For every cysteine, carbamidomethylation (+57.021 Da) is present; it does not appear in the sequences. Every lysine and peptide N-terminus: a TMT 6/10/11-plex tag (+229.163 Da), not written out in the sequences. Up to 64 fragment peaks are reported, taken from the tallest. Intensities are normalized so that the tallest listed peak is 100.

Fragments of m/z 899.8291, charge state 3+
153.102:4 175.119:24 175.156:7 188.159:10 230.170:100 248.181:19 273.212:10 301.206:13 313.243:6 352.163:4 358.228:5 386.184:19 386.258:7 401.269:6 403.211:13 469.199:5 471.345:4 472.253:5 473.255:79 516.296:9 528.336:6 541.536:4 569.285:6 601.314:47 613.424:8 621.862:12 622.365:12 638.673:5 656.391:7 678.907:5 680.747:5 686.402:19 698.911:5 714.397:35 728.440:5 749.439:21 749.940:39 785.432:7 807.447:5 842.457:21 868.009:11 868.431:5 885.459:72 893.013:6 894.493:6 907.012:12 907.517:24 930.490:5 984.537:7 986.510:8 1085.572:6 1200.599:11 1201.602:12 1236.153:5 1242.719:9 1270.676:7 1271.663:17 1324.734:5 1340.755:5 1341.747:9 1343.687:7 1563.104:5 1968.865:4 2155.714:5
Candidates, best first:
- AGDQIQSGVDAAIKPGNTLPMR - very high, 99%
Modifications: only the fixed ones | Chemical formula: C110[13C]8H199N31[15N]2O36S | Intensity explained: 69% | Backbone bonds with an ion: 14 of 21 | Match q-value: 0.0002 | Measured neutral mass: 2696.465 Da | Residues the ladder does not order: S7-G8, A11-I13, P15-T18, P20-M21
Fragment ions: 175.119 = y1, 230.170 = cleaved tag, 273.212 = a1, 301.206 = b1, 358.228 = b2, 386.184 = y3-NH3, 403.211 = y3, 471.345 = int(IK), 473.255 = b3, 516.296 = y4, 601.314 = b4, 613.424 = int(AAIK), 621.862 = y9^2, 622.365 = y9^2 iso1, 686.402 = a5, 714.397 = b5, 749.439 = y12^2, 842.457 = b6, 868.431 = y8-NH3, 885.459 = y8, 907.012 = b14^2, 907.517 = b14^2 iso1, 986.510 = b8, 1085.572 = b9, 1200.599 = b10, 1201.602 = b10 iso1, 1242.719 = y9

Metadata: Proteins were cut into peptides with trypsin.